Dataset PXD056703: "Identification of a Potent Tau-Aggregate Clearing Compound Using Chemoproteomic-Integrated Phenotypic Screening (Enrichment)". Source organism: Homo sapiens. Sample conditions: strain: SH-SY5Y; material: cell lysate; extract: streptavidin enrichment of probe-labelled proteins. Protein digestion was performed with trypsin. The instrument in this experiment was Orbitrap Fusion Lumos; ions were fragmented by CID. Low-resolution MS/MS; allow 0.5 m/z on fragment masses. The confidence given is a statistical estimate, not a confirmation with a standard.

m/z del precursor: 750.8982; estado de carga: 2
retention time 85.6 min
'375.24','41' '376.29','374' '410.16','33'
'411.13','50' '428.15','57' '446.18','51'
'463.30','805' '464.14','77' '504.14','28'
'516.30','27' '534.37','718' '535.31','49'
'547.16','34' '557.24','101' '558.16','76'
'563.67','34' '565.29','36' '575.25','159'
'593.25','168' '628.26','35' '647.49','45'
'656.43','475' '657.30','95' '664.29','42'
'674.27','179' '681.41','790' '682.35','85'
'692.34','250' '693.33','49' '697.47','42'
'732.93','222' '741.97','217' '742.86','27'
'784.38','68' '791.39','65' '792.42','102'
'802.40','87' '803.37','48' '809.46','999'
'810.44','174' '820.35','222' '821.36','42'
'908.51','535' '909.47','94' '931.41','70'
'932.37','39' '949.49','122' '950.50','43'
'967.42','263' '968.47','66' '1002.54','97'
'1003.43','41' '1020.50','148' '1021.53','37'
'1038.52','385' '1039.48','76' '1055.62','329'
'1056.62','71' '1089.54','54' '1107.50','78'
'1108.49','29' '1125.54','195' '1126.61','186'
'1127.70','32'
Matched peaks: 376.29: y1 +K[TMT6plex]; 463.30: y2 +S; 534.37: y3 +A; 681.41: y4 +F; 809.46: y5 +Q; 908.51: y6 +V; 1055.62: y7 +F; 1126.61: y8 +A; 375.24: b4; 446.18: b5 +A; 593.25: b6 +F; 692.34: b7 +V; 820.35: b8 +Q; 967.42: b9 +F; 1038.52: b10 +A; 1125.54: b11 +S; 516.30: y3-H2O; 791.39: y5-H2O; 428.15: b5-H2O; 575.25: b6-H2O; 674.27: b7-H2O; 802.40: b8-H2O; 949.49: b9-H2O; 1020.50: b10-H2O; 1107.50: b11-H2O; 565.29: a6; 792.42: y5-NH3 or a8; 741.97: precursor-H2O²⁺; 464.14: y2 13C; 535.31: y3 13C; 682.35: y4 13C; 693.33: b7 13C; 810.44: y5 13C; 821.36: b8 13C; 909.47: y6 13C; 968.47: b9 13C; 1039.48: b10 13C; 1056.62: y7 13C; 1127.70: y8 13C
Best hit: STGEAFVQFASK[TMT6plex] - confident
Mods: a TMT 6/10/11-plex tag on K12
Chemical formula: C65[13C]4H106N15[15N]O21
Calculated monoisotopic mass: 1499.7823 Da
Precursor mass error: -0.3 ppm
Matched intensity: 82%
Protein: Heterogeneous nuclear ribonucleoprotein H3 (HNRNPH3, P31942)
Organism: Homo sapiens